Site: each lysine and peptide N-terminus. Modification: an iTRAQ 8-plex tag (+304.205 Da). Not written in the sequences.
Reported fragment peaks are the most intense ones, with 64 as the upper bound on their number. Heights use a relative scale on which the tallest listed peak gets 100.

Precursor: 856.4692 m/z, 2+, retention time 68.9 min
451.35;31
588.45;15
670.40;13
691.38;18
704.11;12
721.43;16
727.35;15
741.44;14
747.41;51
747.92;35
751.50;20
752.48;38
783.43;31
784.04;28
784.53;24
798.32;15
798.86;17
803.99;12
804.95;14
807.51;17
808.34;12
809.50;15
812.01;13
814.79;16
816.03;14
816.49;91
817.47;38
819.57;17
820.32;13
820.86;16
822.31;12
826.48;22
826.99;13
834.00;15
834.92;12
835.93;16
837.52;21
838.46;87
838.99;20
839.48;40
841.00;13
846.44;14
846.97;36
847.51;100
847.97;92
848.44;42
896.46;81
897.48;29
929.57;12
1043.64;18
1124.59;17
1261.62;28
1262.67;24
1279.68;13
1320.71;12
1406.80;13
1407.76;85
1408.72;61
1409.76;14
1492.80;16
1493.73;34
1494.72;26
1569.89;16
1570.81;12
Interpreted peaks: 451.35 -> y1 +K, 588.45 -> y2 +H, 816.49 -> y4 +PM, 929.57 -> y5 +L, 1043.64 -> y6 +N, 1320.71 -> y8 +NY, 783.43 -> b4, 896.46 -> b5 +L, 1124.59 -> b7 +PM, 1261.62 -> b8 +H, 847.51 -> precursor-H2O++, 817.47 -> y4 isotope, 897.48 -> b5 isotope, 1262.67 -> b8 isotope
ID: SNYNLPMHK (confidence 99%)
Formula: C62[13C]14H122N20[15N]2O20S
Calculated mass: 1710.9337 Da
Precursor error: -5.7 ppm
Explained intensity: 30%
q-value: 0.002
Order not shown by the fragments: N2-Y3, P6-M7

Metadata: The specimen is from Rattus norvegicus. The proteins were cleaved with trypsin. Fragmentation by CID; spectra measured on Orbitrap Fusion. MS2 resolution: low (0.5 m/z tolerance).